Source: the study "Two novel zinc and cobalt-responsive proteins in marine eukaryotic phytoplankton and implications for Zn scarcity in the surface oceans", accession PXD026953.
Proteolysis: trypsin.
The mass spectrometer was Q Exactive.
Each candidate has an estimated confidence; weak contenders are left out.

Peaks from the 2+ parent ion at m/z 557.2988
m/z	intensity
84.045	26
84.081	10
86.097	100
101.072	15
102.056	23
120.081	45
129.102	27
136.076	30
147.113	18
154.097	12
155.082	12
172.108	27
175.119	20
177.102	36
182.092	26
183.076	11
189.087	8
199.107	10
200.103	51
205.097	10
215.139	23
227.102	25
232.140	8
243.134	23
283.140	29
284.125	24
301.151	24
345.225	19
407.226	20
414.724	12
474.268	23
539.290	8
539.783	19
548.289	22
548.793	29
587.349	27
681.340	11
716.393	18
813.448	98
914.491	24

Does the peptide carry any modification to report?
Nope.

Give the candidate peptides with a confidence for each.
QATPELELGR
Match probability: 0.99

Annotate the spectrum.
  86.097 immonium L/I
  813.448 y7
  200.103 b2
  548.793 prec-H2O 2+ iso1
  283.140 b3-H2O
  172.108 a2
  587.349 y5
  182.092 b2-H2O
  84.045 immonium E-H2O
  227.102 int PE
  914.491 y8
  301.151 b3
  284.125 b3-NH3
  102.056 immonium E
  243.134 int EL
  474.268 y4
  215.139 int EL-CO
  548.289 prec-H2O 2+
  407.226 y7 2+
  175.119 y1
  345.225 y3
  716.393 y6
  101.072 a1
  183.076 b2-NH3
  199.107 int TP
  232.140 y2

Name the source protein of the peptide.
phosphoenolpyruvate carboxylase (PEPC1, W8VKT0, Thalassiosira pseudonana), residues 718 to 727 (shared; other genes: 1).